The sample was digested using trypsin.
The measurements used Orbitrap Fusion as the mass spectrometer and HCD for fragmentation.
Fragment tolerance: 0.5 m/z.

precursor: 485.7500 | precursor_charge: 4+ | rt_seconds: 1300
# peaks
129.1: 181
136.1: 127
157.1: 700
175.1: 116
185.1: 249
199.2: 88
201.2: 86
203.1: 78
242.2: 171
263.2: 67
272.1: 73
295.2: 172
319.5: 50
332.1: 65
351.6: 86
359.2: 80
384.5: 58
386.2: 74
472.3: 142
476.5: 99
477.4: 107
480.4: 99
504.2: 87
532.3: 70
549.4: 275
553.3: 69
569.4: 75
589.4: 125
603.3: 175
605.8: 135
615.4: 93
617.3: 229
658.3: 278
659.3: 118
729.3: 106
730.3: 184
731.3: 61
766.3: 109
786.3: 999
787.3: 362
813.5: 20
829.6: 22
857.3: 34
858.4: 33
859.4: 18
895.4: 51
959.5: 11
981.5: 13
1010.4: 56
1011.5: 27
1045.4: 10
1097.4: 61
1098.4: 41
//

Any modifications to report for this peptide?
Yes, the peptide has oxidation on M2.

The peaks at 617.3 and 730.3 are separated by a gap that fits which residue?
The spacing of 113.0 matches leucine or isoleucine (L/I), whose residue mass is 113.1.

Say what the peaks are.
532.3 -> y4; 603.3 -> y5 +A; 766.3 -> y6 +Y; 895.4 -> y7 +E; 1010.4 -> y8 +D; 1097.4 -> y9 +S; 549.4 -> y9 2+; 605.8 -> y10 2+ +L; 504.2 -> b4; 617.3 -> b5 +L; 730.3 -> b6 +L; 1045.4 -> b9 +LSD; 386.2 -> y3-NH3; 201.2 -> b2-H2O; 136.1 -> imm Y; 731.3 -> b6 13C; 1011.5 -> y8 13C; 1098.4 -> y9 13C

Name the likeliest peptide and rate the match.
AM(+15.99)RELLLSDEYAEQKK
Confidence: 99%